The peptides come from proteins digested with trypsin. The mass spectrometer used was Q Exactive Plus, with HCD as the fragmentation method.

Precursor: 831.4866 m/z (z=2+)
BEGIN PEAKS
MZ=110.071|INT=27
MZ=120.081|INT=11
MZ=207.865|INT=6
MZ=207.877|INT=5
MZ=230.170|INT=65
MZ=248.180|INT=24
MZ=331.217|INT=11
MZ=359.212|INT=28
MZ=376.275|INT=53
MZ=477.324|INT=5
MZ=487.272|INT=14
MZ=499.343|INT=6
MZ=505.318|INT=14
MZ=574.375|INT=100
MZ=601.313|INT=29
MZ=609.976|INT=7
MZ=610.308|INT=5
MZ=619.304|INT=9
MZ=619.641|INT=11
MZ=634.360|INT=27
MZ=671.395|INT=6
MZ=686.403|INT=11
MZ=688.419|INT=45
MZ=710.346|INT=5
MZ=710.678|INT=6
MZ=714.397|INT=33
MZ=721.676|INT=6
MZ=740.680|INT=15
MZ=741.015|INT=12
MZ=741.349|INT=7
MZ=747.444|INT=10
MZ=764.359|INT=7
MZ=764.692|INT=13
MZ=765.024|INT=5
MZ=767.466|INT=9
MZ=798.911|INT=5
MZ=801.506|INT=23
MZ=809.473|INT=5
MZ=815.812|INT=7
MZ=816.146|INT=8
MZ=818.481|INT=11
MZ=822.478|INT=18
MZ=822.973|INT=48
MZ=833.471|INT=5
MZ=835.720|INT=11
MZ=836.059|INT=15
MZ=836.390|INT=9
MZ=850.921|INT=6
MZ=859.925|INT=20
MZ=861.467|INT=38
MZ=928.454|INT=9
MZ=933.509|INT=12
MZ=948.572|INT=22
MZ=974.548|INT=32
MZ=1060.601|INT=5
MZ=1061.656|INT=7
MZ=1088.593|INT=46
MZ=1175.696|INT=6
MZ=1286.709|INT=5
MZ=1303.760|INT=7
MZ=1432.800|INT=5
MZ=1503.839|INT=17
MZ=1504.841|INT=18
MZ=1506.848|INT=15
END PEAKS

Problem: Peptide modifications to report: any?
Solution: Yes, this peptide carries a TMT 6/10/11-plex tag on the N-terminus and a TMT 6/10/11-plex tag on K10.

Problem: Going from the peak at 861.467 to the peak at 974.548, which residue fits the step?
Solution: Subtraction gives 113.081, which matches the residue mass of leucine or isoleucine (L/I) (113.084).

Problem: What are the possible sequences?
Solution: (tmt)-EQNLFLNPTK(tmt) 0.99

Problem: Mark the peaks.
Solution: 120.081 is imm F; 230.170 is tag ion; 331.217 is a1; 359.212 is b1; 376.275 is y1; 477.324 is y2; 487.272 is b2; 574.375 is y3; 601.313 is b3; 671.395 is y4-NH3; 686.403 is a4; 688.419 is y4; 714.397 is b4; 801.506 is y5; 822.478 is prec-H2O^2+; 822.973 is prec-NH3^2+; 833.471 is a5; 861.467 is b5; 948.572 is y6; 974.548 is b6; 1060.601 is a7; 1061.656 is y7; 1088.593 is b7; 1175.696 is y8; 1303.760 is y9

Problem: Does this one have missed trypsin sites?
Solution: None.

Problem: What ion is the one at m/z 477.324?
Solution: The ion at m/z 477.324 is y2, corresponding to the last 2 residues (TK), charge 1+.